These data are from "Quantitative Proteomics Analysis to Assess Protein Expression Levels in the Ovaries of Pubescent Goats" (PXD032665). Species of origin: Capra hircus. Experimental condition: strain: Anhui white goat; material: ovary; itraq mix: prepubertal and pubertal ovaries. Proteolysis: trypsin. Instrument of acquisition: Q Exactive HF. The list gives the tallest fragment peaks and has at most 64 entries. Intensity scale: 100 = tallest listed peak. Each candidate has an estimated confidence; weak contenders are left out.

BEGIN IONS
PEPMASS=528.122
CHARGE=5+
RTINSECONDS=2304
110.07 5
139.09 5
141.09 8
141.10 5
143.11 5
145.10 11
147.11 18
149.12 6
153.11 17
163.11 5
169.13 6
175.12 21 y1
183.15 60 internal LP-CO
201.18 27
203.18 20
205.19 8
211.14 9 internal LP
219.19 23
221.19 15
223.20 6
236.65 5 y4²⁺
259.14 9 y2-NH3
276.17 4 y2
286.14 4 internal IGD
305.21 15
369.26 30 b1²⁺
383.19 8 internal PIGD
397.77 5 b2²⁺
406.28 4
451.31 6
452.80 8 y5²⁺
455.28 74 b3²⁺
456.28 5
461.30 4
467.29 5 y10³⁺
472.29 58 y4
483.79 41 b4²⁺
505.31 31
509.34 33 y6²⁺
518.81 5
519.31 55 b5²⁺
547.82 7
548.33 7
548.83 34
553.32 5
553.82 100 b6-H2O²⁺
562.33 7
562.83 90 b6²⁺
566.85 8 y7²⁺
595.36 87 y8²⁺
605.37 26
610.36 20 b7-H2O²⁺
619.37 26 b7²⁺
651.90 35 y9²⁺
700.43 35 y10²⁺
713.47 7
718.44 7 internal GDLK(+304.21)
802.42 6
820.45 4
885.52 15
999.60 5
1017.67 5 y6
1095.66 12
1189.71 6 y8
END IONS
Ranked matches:
- (+304.21)-K(+304.21)GDGASLPIGDLK(+304.21)PVTR (secure)
Explained intensity: 68%
Cleavages seen: 15 of 16
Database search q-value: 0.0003